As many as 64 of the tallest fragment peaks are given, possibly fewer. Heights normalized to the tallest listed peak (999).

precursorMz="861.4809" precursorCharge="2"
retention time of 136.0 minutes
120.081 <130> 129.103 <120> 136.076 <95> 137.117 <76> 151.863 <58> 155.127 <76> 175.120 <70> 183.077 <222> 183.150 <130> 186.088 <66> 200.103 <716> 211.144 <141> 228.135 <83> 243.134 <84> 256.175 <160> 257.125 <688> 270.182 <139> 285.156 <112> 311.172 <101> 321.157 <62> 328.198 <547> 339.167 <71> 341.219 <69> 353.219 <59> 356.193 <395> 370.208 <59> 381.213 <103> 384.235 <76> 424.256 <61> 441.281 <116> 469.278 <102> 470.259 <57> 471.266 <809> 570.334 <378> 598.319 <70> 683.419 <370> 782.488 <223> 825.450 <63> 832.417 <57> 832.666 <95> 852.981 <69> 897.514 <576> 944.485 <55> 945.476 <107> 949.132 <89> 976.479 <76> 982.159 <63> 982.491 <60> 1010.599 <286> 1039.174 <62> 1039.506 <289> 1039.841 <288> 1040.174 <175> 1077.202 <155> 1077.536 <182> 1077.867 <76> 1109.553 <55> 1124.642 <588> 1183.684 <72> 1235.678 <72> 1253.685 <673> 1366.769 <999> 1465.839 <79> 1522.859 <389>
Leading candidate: AQGVLENLDVLVSQTK[Label:13C(6)15N(2)] [near certain]
Modified residues: a heavy SILAC label on K16
Molecular formula: C68[13C]6H128N18[15N]2O26
Share of listed intensity explained: 74%
Cleavages seen: 14 of 15
Precursor neutral mass: 1720.947 Da
Fragment matches: 137.117 = y1-18, 155.127 = y1, 183.077 = b2-17, 186.088 = internal-QG, 200.103 = b2, 228.135 = internal-NL, 243.134 = internal-LE, 256.175 = y2, 257.125 = b3, 270.182 = internal-GVL, 285.156 = internal-QGV, 328.198 = a4, 339.167 = b4-17, 356.193 = b4, 384.235 = y3, 441.281 = a5, 469.278 = b5, 470.259 = internal-LENL, 471.266 = y4, 570.334 = y5, 598.319 = b6, 683.419 = y6, 782.488 = y7, 825.450 = b8, 897.514 = y8, 1010.599 = y9, 1124.642 = y10, 1235.678 = y11-18, 1253.685 = y11, 1366.769 = y12, 1465.839 = y13, 1522.859 = y14

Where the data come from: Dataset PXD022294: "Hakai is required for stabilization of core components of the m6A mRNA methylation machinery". Species of origin: Drosophila melanogaster. Sample conditions: strain: S2R+; material: cells; silac mix: Hakai knockdown (heavy) vs lacZ control knockdown (light), forward. The protease used was trypsin. Which instrument and fragmentation? Q Exactive Plus and HCD.